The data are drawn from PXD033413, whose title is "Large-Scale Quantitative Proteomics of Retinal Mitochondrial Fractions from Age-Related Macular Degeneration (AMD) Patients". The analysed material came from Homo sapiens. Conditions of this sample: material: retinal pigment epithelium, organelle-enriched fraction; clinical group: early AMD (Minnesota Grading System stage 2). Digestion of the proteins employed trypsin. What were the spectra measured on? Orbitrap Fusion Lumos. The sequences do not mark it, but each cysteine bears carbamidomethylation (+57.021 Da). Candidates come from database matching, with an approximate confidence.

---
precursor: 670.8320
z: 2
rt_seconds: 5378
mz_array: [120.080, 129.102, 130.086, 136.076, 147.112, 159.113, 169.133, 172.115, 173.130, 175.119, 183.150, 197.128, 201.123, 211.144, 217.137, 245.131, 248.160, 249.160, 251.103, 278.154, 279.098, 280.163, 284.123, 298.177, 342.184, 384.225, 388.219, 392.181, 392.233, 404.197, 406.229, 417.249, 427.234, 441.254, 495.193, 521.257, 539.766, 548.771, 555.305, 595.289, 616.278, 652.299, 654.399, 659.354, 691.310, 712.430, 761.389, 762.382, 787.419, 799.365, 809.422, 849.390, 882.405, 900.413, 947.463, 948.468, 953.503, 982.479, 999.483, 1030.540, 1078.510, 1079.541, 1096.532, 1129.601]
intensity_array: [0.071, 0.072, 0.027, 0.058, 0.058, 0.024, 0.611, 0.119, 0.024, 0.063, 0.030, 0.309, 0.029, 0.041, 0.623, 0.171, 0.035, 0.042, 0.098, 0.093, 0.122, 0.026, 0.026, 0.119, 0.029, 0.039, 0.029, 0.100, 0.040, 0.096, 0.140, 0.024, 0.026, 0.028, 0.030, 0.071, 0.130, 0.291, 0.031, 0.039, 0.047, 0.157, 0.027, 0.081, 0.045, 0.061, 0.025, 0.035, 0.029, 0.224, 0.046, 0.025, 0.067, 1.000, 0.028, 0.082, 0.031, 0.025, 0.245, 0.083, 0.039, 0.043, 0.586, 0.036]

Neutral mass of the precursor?
1339.649 Da, from (m/z − 1.00728) × 2.

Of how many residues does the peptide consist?
12 amino acid residues.

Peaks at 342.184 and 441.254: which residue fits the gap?
The spacing of 99.070 matches valine (V), whose residue mass is 99.068.

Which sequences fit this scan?
  MLPVTFMDGTTK [99%]

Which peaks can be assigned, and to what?
y1 147.112
y2 248.160
y4 406.229
y5 521.257
y6 652.299
y7 799.365
y8 900.413
y9 999.483
y10 1096.532
y10(2+) 548.771
b2 245.131
b3 342.184
b4 441.254
y1-H2O 129.102
y1-NH3 130.086
y4-H2O 388.219
y8-H2O 882.405
y10-H2O(2+) 539.766
a2 217.137
int PV-CO 169.133
int VT-CO 173.130
int LP-CO 183.150
int PV 197.128
int VT 201.123
int LP 211.144
int PVT-H2O 280.163
int PVT 298.177
int TFMD 495.193
int PVTFMD 691.310
imm(F) 120.080

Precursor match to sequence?
The m/z should be 670.8331 in theory, so the error is -1.6 ppm.